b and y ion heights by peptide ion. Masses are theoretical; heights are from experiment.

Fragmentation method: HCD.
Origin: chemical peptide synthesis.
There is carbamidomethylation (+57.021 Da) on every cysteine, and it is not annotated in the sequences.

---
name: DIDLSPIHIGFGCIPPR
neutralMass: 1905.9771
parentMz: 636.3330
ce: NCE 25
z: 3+
mz_values: [229.118, 344.145, 369.224, 457.229, 482.309, 544.261, 577.300, 633.842, 682.369, 699.361, 725.885, 782.427, 839.940, 903.451, 1016.535, 1153.594]
intensity_values: [230, 240, 130, 40, 20, 30, 80, 10, 290, 40, 420, 200, 999, 120, 50, 20]
ion: ["b2", "b3", "y3", "b4", "y4", "b5", "y10++", "y11++", "y12++", "y6", "y13++", "y14++", "y15++", "y8", "y9", "y10"]

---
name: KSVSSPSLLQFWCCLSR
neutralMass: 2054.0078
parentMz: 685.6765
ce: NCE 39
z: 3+
mz_values: [175.119, 216.134, 262.151, 268.136, 315.203, 375.235, 402.235, 441.191, 489.267, 535.266, 586.320, 673.352, 695.296, 786.436, 881.376, 899.520, 1027.578, 1028.444, 1156.503, 1174.647, 1269.587]
intensity_values: [370, 40, 260, 20, 40, 150, 50, 20, 180, 420, 20, 300, 999, 639, 789, 170, 110, 729, 270, 30, 60]
ion: ["y1", "b2", "y2", "y4++", "b3", "y3", "b4", "y6++", "b5", "y4", "b6", "b7", "y5", "b8", "y6", "b9", "b10", "y7", "y8", "b11", "y9"]

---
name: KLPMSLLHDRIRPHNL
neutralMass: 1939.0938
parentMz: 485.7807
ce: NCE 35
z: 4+
mz_values: [132.102, 242.186, 246.145, 339.239, 383.204, 386.548, 453.275, 470.280, 480.257, 510.789, 534.628, 557.312, 566.979, 579.318, 635.860, 636.358, 692.402, 735.918, 749.442, 801.438, 849.965, 905.543]
intensity_values: [120, 100, 30, 20, 20, 10, 70, 20, 50, 50, 30, 30, 320, 230, 260, 230, 130, 999, 20, 719, 90, 30]
ion: ["y1", "b2", "y2", "b3", "y3", "y9+++", "y7++", "b4", "y4", "y8++", "y13+++", "b5", "y14+++", "y9++", "y10++", "y5", "y11++", "y12++", "y6", "y13++", "y14++", "y7"]

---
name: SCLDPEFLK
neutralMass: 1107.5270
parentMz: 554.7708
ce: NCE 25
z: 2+
mz_values: [147.113, 248.070, 260.197, 361.154, 407.265, 476.181, 511.255, 536.308, 633.361, 702.276, 748.388, 849.345, 861.472, 962.429]
intensity_values: [50, 839, 40, 130, 50, 160, 200, 10, 639, 10, 539, 30, 999, 30]
ion: ["y1", "b2", "y2", "b3", "y3", "b4", "y8++", "y4", "y5", "b6", "y6", "b7", "y7", "b8"]

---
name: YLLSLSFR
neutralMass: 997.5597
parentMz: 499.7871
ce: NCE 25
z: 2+
mz_values: [175.119, 277.155, 322.187, 361.713, 390.239, 409.219, 477.271, 522.303, 609.336, 722.420, 835.504]
intensity_values: [20, 759, 20, 50, 60, 120, 20, 130, 490, 999, 80]
ion: ["y1", "b2", "y2", "y6++", "b3", "y3", "b4", "y4", "y5", "y6", "y7"]

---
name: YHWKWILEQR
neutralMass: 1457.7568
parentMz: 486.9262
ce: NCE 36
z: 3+
mz_values: [175.119, 301.130, 303.178, 401.195, 432.220, 486.785, 487.209, 545.304, 615.304, 658.388, 801.383, 844.468, 972.562, 1158.642]
intensity_values: [190, 579, 480, 50, 400, 50, 170, 999, 40, 400, 50, 380, 90, 20]
ion: ["y1", "b2", "y2", "b5++", "y3", "y7++", "b3", "y4", "b4", "y5", "b5", "y6", "y7", "y8"]